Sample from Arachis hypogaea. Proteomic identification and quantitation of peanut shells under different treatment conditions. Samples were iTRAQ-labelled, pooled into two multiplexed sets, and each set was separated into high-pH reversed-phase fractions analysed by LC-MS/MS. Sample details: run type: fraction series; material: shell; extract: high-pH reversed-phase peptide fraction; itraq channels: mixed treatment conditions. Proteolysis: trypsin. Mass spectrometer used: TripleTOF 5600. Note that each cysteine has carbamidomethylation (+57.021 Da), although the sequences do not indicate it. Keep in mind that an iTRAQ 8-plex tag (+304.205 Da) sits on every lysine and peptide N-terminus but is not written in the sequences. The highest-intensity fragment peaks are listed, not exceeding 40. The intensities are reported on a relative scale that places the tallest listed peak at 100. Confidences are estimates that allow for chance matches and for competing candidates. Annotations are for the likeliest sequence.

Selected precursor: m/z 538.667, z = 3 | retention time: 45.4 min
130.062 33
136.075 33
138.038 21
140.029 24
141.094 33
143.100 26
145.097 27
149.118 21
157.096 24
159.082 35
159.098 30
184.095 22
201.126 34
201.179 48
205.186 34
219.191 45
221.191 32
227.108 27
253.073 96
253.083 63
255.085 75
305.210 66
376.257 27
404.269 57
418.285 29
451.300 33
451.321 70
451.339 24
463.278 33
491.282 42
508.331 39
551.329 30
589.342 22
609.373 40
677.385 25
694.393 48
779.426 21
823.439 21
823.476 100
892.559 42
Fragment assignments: [(451.321, "y(1)"), (508.331, "y(2)"), (609.373, "y(3)"), (418.285, "y(5)^2"), (404.269, "b(1)"), (551.329, "b(2)"), (779.426, "b(4)"), (892.559, "b(5)"), (305.210, "whole tag")]
Candidates, best first: {"VFLN(+0.98)IITGK": "highly likely"}
Chemical formula: C62[13C]14H128N16[15N]2O19
Calculated monoisotopic mass: 1613.0014 Da
Matched intensity: 25%
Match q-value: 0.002
Source protein: Lipoxygenase (Ahy_A09g045482, A0A445BMH6)
Position in protein: 761-769
Taxon: Arachis hypogaea